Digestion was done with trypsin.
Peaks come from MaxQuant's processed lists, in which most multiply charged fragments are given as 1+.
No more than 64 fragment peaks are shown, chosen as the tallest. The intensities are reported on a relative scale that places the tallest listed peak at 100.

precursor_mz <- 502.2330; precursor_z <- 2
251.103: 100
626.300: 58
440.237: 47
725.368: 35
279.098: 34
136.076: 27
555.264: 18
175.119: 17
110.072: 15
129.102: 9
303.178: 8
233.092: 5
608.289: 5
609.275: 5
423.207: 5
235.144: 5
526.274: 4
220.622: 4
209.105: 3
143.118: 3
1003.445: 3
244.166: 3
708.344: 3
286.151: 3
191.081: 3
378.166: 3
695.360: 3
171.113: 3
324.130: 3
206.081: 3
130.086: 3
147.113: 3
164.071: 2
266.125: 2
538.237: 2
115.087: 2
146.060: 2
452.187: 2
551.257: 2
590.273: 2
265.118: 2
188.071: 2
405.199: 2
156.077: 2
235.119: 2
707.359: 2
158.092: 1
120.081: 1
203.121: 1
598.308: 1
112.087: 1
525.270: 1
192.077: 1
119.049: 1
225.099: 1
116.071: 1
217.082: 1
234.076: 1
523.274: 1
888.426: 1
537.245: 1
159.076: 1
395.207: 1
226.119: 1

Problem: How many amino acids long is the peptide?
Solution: Peptide length = 8 residues.

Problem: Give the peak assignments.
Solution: [(251.103, "a_2"), (626.300, "y_5"), (440.237, "y_3"), (725.368, "y_6"), (279.098, "b_2"), (136.076, "immonium Y"), (555.264, "y_4"), (175.119, "y_1"), (110.072, "immonium H"), (303.178, "y_2"), (608.289, "y_5-H2O"), (609.275, "y_5-NH3"), (423.207, "y_3-NH3"), (143.118, "VA-CO internal"), (708.344, "y_6-NH3"), (286.151, "y_2-NH3"), (378.166, "b_3"), (171.113, "VA internal"), (324.130, "ADH internal"), (266.125, "HQ internal"), (538.237, "y_4-NH3"), (452.187, "ADHQ internal"), (707.359, "y_6-H2O"), (158.092, "y_1-NH3"), (112.087, "immonium R-NH3"), (888.426, "y_7")]

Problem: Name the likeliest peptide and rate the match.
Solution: DYVADHQR - 99%